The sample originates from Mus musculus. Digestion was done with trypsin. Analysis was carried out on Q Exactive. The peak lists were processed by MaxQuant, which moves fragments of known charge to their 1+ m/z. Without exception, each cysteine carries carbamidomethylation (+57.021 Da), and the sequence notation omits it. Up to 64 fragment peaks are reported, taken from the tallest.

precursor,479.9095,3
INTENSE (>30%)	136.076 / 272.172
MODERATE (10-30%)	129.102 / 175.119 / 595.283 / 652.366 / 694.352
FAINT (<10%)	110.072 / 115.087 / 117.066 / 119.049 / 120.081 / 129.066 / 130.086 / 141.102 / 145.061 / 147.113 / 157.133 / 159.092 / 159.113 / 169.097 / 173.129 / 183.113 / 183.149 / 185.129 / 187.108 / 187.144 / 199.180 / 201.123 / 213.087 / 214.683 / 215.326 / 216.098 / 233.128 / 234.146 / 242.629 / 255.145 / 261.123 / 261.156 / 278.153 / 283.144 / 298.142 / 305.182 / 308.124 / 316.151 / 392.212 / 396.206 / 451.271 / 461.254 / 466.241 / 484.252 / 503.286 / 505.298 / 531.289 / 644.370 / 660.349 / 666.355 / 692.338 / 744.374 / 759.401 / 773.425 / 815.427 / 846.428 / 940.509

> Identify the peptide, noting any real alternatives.
TNLHEVPYPDPR (99%)

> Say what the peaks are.
y1 = 175.119, y2 = 272.172, y4 = 484.252, y4++ = 242.629, y6 = 744.374, b2 = 216.098, b4 = 466.241, b5 = 595.283, b5++ = 298.142, b6 = 694.352, b7++ = 396.206, y2-NH3 = 255.145, a6 = 666.355, PD internal = 213.087, PY-CO internal = 233.128, PY internal = 261.123, imm H = 110.072, imm Y = 136.076

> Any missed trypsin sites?
No.

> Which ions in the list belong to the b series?
b2, b4, b5, b6 and b7.